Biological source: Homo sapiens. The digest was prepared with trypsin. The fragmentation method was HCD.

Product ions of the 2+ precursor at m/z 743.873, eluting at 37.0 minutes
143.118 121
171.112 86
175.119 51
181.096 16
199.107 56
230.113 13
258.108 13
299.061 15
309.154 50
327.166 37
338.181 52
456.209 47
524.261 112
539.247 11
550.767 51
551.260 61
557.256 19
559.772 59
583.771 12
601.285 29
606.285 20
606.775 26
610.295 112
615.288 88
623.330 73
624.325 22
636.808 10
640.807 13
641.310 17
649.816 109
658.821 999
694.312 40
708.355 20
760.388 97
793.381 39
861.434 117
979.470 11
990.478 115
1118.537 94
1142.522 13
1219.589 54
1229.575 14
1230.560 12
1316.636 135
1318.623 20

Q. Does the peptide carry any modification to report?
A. No, nothing to report.

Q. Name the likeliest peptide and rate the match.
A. AVPTQETHVWYR
Certainty: very strong

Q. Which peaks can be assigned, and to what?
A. 143.118 a2, 171.112 b2, 175.119 y1, 181.096 int PT-H2O, 199.107 int PT, 230.113 int TQ, 258.108 int QE, 309.154 int PTQ-H2O, 327.166 int PTQ, 338.181 y2, 456.209 int PTQE, 524.261 y3, 550.767 y8-H2O²⁺, 551.260 y8-NH3²⁺, 557.256 int PTQET, 559.772 y8²⁺, 601.285 y9-H2O²⁺, 610.295 y9²⁺, 623.330 y4, 649.816 y10-H2O²⁺, 658.821 y10²⁺, 694.312 int PTQETH, 708.355 y11²⁺, 760.388 y5, 861.434 y6, 990.478 y7, 1118.537 y8, 1219.589 y9, 1316.636 y10

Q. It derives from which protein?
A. Guanylyl cyclase-activating protein 3 (GUCA1C, O95843), residues 13 to 24.

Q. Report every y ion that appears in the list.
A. y1, y2, y3, y4, y5, y6, y7, y8, y9, y10 and y11.

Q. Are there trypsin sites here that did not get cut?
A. No missed sites.

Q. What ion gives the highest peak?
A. The signal at m/z 658.821 is annotated y10²⁺: the last 10 residues (PTQETHVWYR), charge 2+.